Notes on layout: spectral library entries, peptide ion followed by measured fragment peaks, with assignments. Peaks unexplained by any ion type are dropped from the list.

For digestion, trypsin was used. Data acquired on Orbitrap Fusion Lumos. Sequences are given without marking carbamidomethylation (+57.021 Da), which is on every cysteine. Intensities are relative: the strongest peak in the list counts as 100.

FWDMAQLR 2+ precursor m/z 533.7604
  m/z: 733.365 relInt: 100 assignment: y6
  m/z: 120.081 relInt: 31 assignment: immonium F
  m/z: 618.338 relInt: 30 assignment: y5
  m/z: 306.160 relInt: 26 assignment: a2
  m/z: 919.444 relInt: 20 assignment: y7
  m/z: 487.298 relInt: 12 assignment: y4
  m/z: 902.418 relInt: 8 assignment: y7-17
  m/z: 334.154 relInt: 8 assignment: b2
  m/z: 159.091 relInt: 8 assignment: immonium W
  m/z: 449.182 relInt: 7 assignment: b3
  m/z: 175.118 relInt: 6 assignment: y1
  m/z: 302.113 relInt: 3 assignment: int. WD
  m/z: 416.262 relInt: 3 assignment: y3
  m/z: 716.341 relInt: 3 assignment: y6-17
  m/z: 288.203 relInt: 2 assignment: y2
  m/z: 446.169 relInt: 2 assignment: int. DMAQ
  m/z: 318.110 relInt: 2 assignment: int. DMA
  m/z: 271.176 relInt: 1 assignment: y2-17
  m/z: 715.355 relInt: 1 assignment: y6-18
  m/z: 247.074 relInt: 1 assignment: int. DM
  m/z: 399.234 relInt: 1 assignment: y3-17
Est. probability: 99%

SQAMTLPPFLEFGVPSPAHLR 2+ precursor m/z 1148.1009
  m/z: 1663.888 relInt: 100 assignment: y15
  m/z: 777.434 relInt: 26 assignment: y7
  m/z: 287.135 relInt: 18 assignment: b3
  m/z: 216.097 relInt: 13 assignment: b2
  m/z: 1566.830 relInt: 13 assignment: y14
  m/z: 1080.594 relInt: 9 assignment: y10
  m/z: 342.181 relInt: 5 assignment: int. PPF
  m/z: 933.538 relInt: 5 assignment: y9
  m/z: 175.118 relInt: 5 assignment: y1
  m/z: 304.132 relInt: 5 assignment: int. AMT
  m/z: 584.306 relInt: 4 assignment: int. PPFLE
  m/z: 1469.800 relInt: 4 assignment: y13
  m/z: 1322.705 relInt: 4 assignment: y12
  m/z: 1209.630 relInt: 4 assignment: y11
  m/z: 286.122 relInt: 4 assignment: int. AMT-18
  m/z: 120.081 relInt: 3 assignment: immonium F
Est. probability: 99%

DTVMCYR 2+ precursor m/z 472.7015
  m/z: 629.251 relInt: 100 assignment: y4
  m/z: 728.320 relInt: 56 assignment: y5
  m/z: 498.212 relInt: 33 assignment: y3
  m/z: 189.087 relInt: 25 assignment: a2
  m/z: 217.081 relInt: 17 assignment: b2
  m/z: 175.119 relInt: 17 assignment: y1
  m/z: 199.071 relInt: 13 assignment: b2-18
  m/z: 298.140 relInt: 12 assignment: b3-18
  m/z: 201.122 relInt: 6 assignment: int. TV
  m/z: 338.184 relInt: 5 assignment: y2
  m/z: 104.053 relInt: 5 assignment: immonium M
  m/z: 481.187 relInt: 5 assignment: y3-17
  m/z: 173.128 relInt: 4 assignment: int. TV-28
  m/z: 158.092 relInt: 3 assignment: y1-17
  m/z: 136.075 relInt: 3 assignment: immonium Y
Est. probability: 99%